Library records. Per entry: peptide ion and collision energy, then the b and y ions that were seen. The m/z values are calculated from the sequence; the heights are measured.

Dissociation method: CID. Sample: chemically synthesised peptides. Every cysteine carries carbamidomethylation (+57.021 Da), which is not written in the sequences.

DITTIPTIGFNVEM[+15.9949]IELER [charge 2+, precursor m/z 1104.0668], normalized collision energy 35
330.166,0.01(b(3)) 417.246,0.03(y(3)) 431.214,0.02(b(4)) 544.298,0.10(b(5)) 546.288,0.03(y(4)) 641.350,0.01(b(6))
648.319,0.01(y(10)^2) 659.372,0.02(y(5)) 676.829,0.01(y(11)^2) 733.371,0.01(y(12)^2) 742.398,0.02(b(7)) 783.895,0.01(y(13)^2)
806.408,0.02(y(6)) 832.422,0.52(y(14)^2) 855.482,0.04(b(8)) 888.964,0.09(y(15)^2) 912.504,0.01(b(9)) 935.450,0.06(y(7))
939.487,0.02(y(16)^2) 990.011,0.09(y(17)^2) 1034.519,0.02(y(8)) 1059.572,0.03(b(10)) 1148.562,0.09(y(9)) 1173.615,0.01(b(11))
1272.683,0.02(b(12)) 1295.630,0.07(y(10)) 1352.651,0.49(y(11)) 1401.726,0.01(b(13)) 1465.736,0.04(y(12)) 1548.761,0.01(b(14))
1566.783,0.01(y(13)) 1661.845,0.02(b(15)) 1663.836,1.00(y(14)) 1776.920,0.01(y(15)) 1790.888,0.02(b(16)) 1877.968,0.01(y(16))
1903.972,0.01(b(17)) 1979.015,0.01(y(17))

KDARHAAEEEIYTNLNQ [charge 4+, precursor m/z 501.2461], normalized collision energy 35
147.076,0.04(y(1)) 158.087,0.01(b(3)^2) 203.447,0.01(b(5)^3) 227.126,0.01(b(6)^3) 236.137,0.01(b(4)^2) 244.129,0.03(b(2))
250.805,0.01(b(7)^3) 261.119,0.05(y(2)) 293.819,0.01(b(8)^3) 304.667,0.01(b(5)^2) 315.166,0.01(b(3)) 336.833,0.02(b(9)^3)
340.185,0.01(b(6)^2) 374.203,0.06(y(3)) 375.704,0.01(b(7)^2) 379.848,0.10(b(10)^3) 440.225,0.02(b(8)^2) 471.267,0.04(b(4))
471.897,0.35(b(12)^3) 488.246,0.56(y(4)) 505.579,0.01(b(13)^3) 543.594,0.11(b(14)^3) 563.273,0.02(y(14)^3) 569.268,0.40(b(10)^2)
581.288,0.10(b(15)^3) 586.952,0.04(y(15)^3) 589.294,0.21(y(5)) 608.326,0.03(b(5)) 619.303,0.90(b(16)^3) 625.294,0.09(y(16)^3)
625.810,1.00(b(11)^2) 679.363,0.13(b(6)) 707.341,0.14(b(12)^2) 750.401,0.01(b(7)) 752.357,0.23(y(6)) 757.865,0.01(b(13)^2)
766.355,0.01(y(13)^2) 814.887,0.06(b(14)^2) 844.405,0.01(y(14)^2) 865.441,0.01(y(7)) 871.429,0.03(b(15)^2) 879.443,0.01(b(8))
879.924,0.01(y(15)^2) 928.450,0.01(b(16)^2) 1008.486,0.01(b(9))

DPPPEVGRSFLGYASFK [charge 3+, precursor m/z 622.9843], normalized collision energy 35
213.087,0.03(b(2)) 294.181,0.01(y(2)) 308.160,0.01(y(5)^2) 310.140,0.03(b(3)) 336.671,0.01(y(6)^2) 381.213,0.01(y(3))
393.213,0.01(y(7)^2) 407.193,0.01(b(4)) 424.717,0.01(b(8)^2) 452.250,0.01(y(4)) 468.233,0.01(b(9)^2) 510.263,0.01(y(9)^2)
536.235,0.01(b(5)) 541.767,0.01(b(10)^2) 588.314,0.01(y(10)^2) 598.309,0.03(b(11)^2) 615.314,0.01(y(5)) 616.825,0.04(y(11)^2)
635.304,0.01(b(6)) 666.359,0.02(y(12)^2) 672.335,0.02(y(6)) 692.325,0.01(b(7)) 708.351,0.01(b(13)^2) 730.880,0.01(y(13)^2)
743.870,0.01(b(14)^2) 779.407,0.24(y(14)^2) 785.419,0.01(y(7)) 787.386,0.01(b(15)^2) 827.933,1.00(y(15)^2) 848.426,0.01(b(8))
860.920,0.01(b(16)^2) 876.459,0.01(y(16)^2) 932.488,0.01(y(8)) 935.458,0.01(b(9)) 1019.520,0.01(y(9)) 1082.526,0.01(b(10))
1195.611,0.01(b(11)) 1331.711,0.01(y(12))

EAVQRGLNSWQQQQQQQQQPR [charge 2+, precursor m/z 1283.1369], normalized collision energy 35
400.230,0.02(y(3)) 428.214,0.01(b(4)) 528.289,0.05(y(4)) 571.291,0.01(b(10)^2) 584.315,0.06(b(5)) 641.337,0.03(b(6))
648.824,0.01(y(10)^2) 656.347,0.08(y(5)) 699.350,0.01(b(12)^2) 754.421,0.04(b(7)) 763.379,0.01(b(13)^2) 784.406,0.09(y(6))
827.408,0.01(b(14)^2) 849.409,0.01(y(13)^2) 868.464,0.09(b(8)) 891.438,0.01(b(15)^2) 906.430,0.01(y(14)^2) 912.465,0.13(y(7))
955.467,0.07(b(16)^2) 955.496,0.07(b(9)) 962.972,0.01(y(15)^2) 991.483,0.03(y(16)^2) 1019.496,0.01(b(17)^2) 1040.523,0.17(y(8))
1133.563,0.04(y(18)^2) 1141.575,0.10(b(10)) 1147.555,0.01(b(19)^2) 1168.582,0.20(y(9)) 1183.097,0.03(y(19)^2) 1218.616,1.00(y(20)^2)
1269.633,0.13(b(11)) 1296.640,0.11(y(10)) 1397.692,0.12(b(12)) 1424.699,0.15(y(11)) 1525.751,0.11(b(13)) 1610.778,0.13(y(12))
1653.809,0.10(b(14)) 1697.810,0.16(y(13)) 1781.868,0.09(b(15)) 1811.853,0.09(y(14)) 1909.926,0.09(b(16)) 1924.937,0.03(y(15))
1981.959,0.18(y(16))

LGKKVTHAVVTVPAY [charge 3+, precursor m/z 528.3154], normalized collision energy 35
171.113,0.01(b(2)) 182.081,0.07(y(1)) 214.155,0.01(b(4)^2) 253.118,0.01(y(2)) 299.208,0.01(b(3)) 314.213,0.01(b(6)^2)
350.171,0.29(y(3)) 382.742,0.01(b(7)^2) 418.261,0.01(b(8)^2) 427.303,0.01(b(4)) 449.239,0.01(y(4)) 478.764,0.01(y(9)^2)
517.329,0.01(b(10)^2) 550.287,0.01(y(5)) 567.853,0.01(b(11)^2) 578.822,0.01(y(11)^2) 617.388,1.00(b(12)^2) 642.869,0.01(y(12)^2)
649.356,0.01(y(6)) 665.914,0.02(b(13)^2) 701.432,0.47(b(14)^2) 706.917,0.01(y(13)^2) 735.427,0.01(y(14)^2) 748.424,0.01(y(7))
764.478,0.01(b(7)) 819.461,0.01(y(8)) 835.515,0.01(b(8)) 934.583,0.01(b(9)) 1033.652,0.01(b(10)) 1134.699,0.01(b(11))
1233.768,0.01(b(12))

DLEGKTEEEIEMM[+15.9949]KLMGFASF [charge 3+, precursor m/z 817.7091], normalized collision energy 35
229.118,0.01(b(2)) 253.118,0.04(y(2)) 272.142,0.01(b(5)^2) 324.155,0.07(y(3)) 358.161,0.01(b(3)) 387.187,0.01(b(7)^2)
415.182,0.01(b(4)) 471.224,0.02(y(4)) 516.230,0.01(b(9)^2) 524.254,0.01(y(9)^2) 528.245,0.12(y(5)) 543.277,0.01(b(5))
589.774,0.01(y(10)^2) 637.293,0.04(b(11)^2) 644.325,0.01(b(6)) 654.295,0.01(y(11)^2) 659.286,0.06(y(6)) 702.814,0.02(b(12)^2)
710.837,0.07(y(12)^2) 772.370,0.03(y(7)) 773.368,0.04(b(7)) 775.359,0.02(y(13)^2) 776.331,0.02(b(13)^2) 839.880,0.01(y(14)^2)
840.379,0.05(b(14)^2) 896.921,0.21(b(15)^2) 900.465,0.03(y(8)) 902.410,0.02(b(8)) 954.925,0.02(y(16)^2) 962.441,0.93(b(16)^2)
990.952,0.27(b(17)^2) 1018.973,0.01(y(17)^2) 1031.453,0.04(b(9)) 1047.483,0.03(y(18)^2) 1047.500,0.03(y(9)) 1064.486,1.00(b(18)^2)
1100.005,0.57(b(19)^2) 1112.005,0.01(y(19)^2) 1143.521,0.23(b(20)^2) 1144.537,0.15(b(10)) 1168.547,0.01(y(20)^2) 1178.541,0.02(y(10))
1273.579,0.03(b(11)) 1307.583,0.01(y(11)) 1404.620,0.01(b(12)) 1420.667,0.01(y(12)) 1549.710,0.01(y(13)) 1551.655,0.01(b(13))
1679.750,0.01(b(14))

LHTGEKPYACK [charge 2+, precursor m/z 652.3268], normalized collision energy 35
251.150,0.72(b(2)) 307.143,0.12(y(2)) 352.198,0.12(b(3)) 378.181,0.03(y(3)) 409.219,0.01(b(4)) 448.221,0.01(y(7)^2)
476.731,0.01(y(8)^2) 527.255,0.14(y(9)^2) 538.262,0.15(b(5)) 541.244,0.03(y(4)) 579.274,0.23(b(10)^2) 595.785,0.21(y(10)^2)
638.297,0.36(y(5)) 666.357,0.09(b(6)) 763.410,0.01(b(7)) 766.392,0.17(y(6)) 895.434,0.05(y(7)) 926.473,0.05(b(8))
952.456,0.39(y(8)) 997.510,0.13(b(9)) 1053.503,1.00(y(9)) 1157.541,0.07(b(10)) 1190.562,0.01(y(10))

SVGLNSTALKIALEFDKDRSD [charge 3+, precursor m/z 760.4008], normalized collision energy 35
221.077,0.01(y(2)) 244.129,0.03(b(3)) 310.654,0.01(y(5)^2) 357.213,0.01(b(4)) 368.167,0.01(y(6)^2) 377.178,0.03(y(3))
441.701,0.02(y(7)^2) 471.256,0.01(b(5)) 486.280,0.01(b(10)^2) 492.205,0.02(y(4)) 506.223,0.01(y(8)^2) 558.288,0.01(b(6))
562.765,0.02(y(9)^2) 578.340,0.01(b(12)^2) 598.283,0.02(y(10)^2) 620.300,0.05(y(5)) 654.825,0.02(y(11)^2) 659.336,0.01(b(7))
718.873,0.02(y(12)^2) 730.373,0.01(b(8)) 735.327,0.03(y(6)) 775.415,0.04(y(13)^2) 810.933,0.05(y(14)^2) 830.451,0.02(b(16)^2)
843.457,0.01(b(9)) 861.457,0.14(y(15)^2) 882.395,0.05(y(7)) 894.499,0.01(b(17)^2) 904.973,0.16(y(16)^2) 961.995,0.76(y(17)^2)
971.552,0.01(b(10)) 1011.438,0.04(y(8)) 1018.537,0.08(y(18)^2) 1030.063,0.02(b(19)^2) 1047.047,1.00(y(19)^2) 1073.579,0.03(b(20)^2)
1084.636,0.03(b(11)) 1096.582,0.01(y(20)^2) 1124.522,0.03(y(9)) 1155.673,0.01(b(12)) 1195.559,0.02(y(10)) 1268.757,0.01(b(13))
1308.643,0.01(y(11)) 1397.800,0.01(b(14)) 1436.738,0.01(y(12)) 1544.868,0.01(b(15)) 1549.822,0.01(y(13)) 1620.859,0.01(y(14))
1659.895,0.01(b(16))

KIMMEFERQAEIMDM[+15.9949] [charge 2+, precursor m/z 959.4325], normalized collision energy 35
281.080,0.02(y(2)) 373.227,0.02(b(3)) 412.121,0.14(y(3)) 455.214,0.01(b(7)^2) 504.267,0.03(b(4)) 505.226,0.02(y(8)^2)
525.205,0.07(y(4)) 533.265,0.02(b(8)^2) 597.294,0.02(b(9)^2) 632.812,0.06(b(10)^2) 633.310,0.07(b(5)) 643.281,0.04(y(10)^2)
654.247,0.06(y(5)) 697.334,0.18(b(11)^2) 725.284,0.05(y(6)) 753.876,0.34(b(12)^2) 773.323,0.08(y(12)^2) 780.378,0.09(b(6))
819.396,0.29(b(13)^2) 838.843,0.08(y(13)^2) 853.343,0.12(y(7)) 876.910,1.00(b(14)^2) 895.385,0.76(y(14)^2) 909.421,0.19(b(7))
1009.444,0.10(y(8)) 1065.522,0.12(b(8)) 1138.487,0.06(y(9)) 1193.581,0.09(b(9)) 1264.618,0.15(b(10)) 1285.555,0.09(y(10))
1393.660,0.26(b(11)) 1414.598,0.04(y(11)) 1506.744,0.38(b(12)) 1545.638,0.03(y(12)) 1637.785,0.06(b(13)) 1676.679,0.07(y(13))
1752.812,0.01(b(14)) 1789.763,0.03(y(14))